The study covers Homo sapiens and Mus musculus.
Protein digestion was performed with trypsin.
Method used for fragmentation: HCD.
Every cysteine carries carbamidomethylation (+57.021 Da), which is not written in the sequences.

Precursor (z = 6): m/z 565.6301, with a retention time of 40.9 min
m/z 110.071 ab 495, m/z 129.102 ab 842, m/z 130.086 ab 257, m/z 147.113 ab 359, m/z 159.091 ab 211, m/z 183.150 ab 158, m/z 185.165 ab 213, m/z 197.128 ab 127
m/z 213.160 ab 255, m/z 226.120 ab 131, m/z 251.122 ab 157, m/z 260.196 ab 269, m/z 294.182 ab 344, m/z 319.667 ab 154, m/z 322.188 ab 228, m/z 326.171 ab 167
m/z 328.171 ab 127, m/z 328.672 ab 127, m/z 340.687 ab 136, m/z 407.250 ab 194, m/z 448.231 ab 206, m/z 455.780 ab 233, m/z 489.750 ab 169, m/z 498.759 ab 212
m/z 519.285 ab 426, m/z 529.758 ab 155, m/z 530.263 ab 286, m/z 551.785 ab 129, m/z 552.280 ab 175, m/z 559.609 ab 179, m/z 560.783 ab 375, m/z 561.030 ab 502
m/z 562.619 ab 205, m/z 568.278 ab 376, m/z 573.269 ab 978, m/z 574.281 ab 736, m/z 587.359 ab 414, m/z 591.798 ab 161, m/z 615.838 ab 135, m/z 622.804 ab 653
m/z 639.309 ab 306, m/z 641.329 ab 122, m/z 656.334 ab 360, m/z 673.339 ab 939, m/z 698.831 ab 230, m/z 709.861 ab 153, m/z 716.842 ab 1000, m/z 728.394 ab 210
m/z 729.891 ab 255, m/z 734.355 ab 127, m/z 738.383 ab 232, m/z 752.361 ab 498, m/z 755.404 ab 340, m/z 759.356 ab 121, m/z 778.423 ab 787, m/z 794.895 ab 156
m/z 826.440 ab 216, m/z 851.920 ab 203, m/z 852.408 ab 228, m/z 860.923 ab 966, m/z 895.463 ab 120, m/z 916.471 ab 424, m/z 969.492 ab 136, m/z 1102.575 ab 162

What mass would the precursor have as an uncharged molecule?
Neutral mass: 3387.737 Da; formula: (m/z − 1.00728) × 6.

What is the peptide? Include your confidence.
LRHLCTNTWVHSTNIPIDKEEEKPVMLK, 0.99

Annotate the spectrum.
* 110.071 = imm H
* 129.102 = y1-18
* 130.086 = y1-17
* 147.113 = y1
* 159.091 = imm W
* 197.128 = PV internal
* 260.196 = y2
* 294.182 = y5^2
* 326.171 = PID internal
* 328.171 = PVM internal
* 340.687 = b5^2
* 407.250 = b3
* 448.231 = b7^2
* 489.750 = b8-18^2
* 498.759 = b8^2
* 519.285 = y13^3
* 551.785 = y9^2
* 562.619 = precursor-18^6
* 574.281 = b14^3
* 587.359 = y5
* 591.798 = b9^2
* 615.838 = y10^2
* 641.329 = b10^2
* 709.861 = b11^2
* 729.891 = y12^2
* 778.423 = y13^2
* 794.895 = b13-18^2
* 826.440 = y14-17^2
* 851.920 = b14-18^2
* 852.408 = b14-17^2
* 860.923 = b14^2
* 895.463 = b7
* 1102.575 = y9

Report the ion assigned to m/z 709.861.
m/z 709.861 is labelled b11^2, which refers to the first 11 residues (LRHLCTNTWVH), charge 2+.

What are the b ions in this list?
b3, b5, b7, b8, b9, b10, b11 and b14.

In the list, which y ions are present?
y1, y2, y5, y9, y10, y12 and y13.

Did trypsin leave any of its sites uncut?
2 altogether: after R2 and K19.